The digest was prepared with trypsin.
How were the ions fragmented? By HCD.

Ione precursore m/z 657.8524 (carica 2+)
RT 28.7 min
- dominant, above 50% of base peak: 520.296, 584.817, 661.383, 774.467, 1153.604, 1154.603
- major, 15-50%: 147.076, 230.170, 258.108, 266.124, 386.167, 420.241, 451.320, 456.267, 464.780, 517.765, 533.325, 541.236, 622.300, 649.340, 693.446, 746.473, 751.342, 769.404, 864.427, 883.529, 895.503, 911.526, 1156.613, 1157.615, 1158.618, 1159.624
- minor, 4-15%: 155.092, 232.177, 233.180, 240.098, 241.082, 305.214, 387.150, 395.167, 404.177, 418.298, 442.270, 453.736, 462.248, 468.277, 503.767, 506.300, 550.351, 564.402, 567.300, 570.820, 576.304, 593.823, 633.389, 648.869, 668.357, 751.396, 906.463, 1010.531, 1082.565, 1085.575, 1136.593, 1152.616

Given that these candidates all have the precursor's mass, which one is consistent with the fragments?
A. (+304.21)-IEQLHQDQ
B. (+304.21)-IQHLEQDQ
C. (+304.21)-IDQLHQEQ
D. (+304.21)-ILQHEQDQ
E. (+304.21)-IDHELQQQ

Candidate C, (+304.21)-IDQLHQEQ. Matched ions (b and y): 3 for A, 3 for B, 11 for C, 3 for D and 4 for E.

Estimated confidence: secure
Peak labels: y1 = 147.076 | y3 = 404.177 | y4 = 541.236 | b1 = 418.298 | b2 = 533.325 | b3 = 661.383 | b4 = 774.467 | b5 = 911.526 | b5++ = 456.267 | b6++ = 520.296 | b7++ = 584.817 | y2-H2O = 258.108 | y3-H2O = 386.167 | y3-NH3 = 387.150 | b7-NH3++ = 576.304 | a3 = 633.389 | a4 = 746.473 | a5 = 883.529 | parent-NH3++ = 649.340 | int. HQE = 395.167 | tag ion = 305.214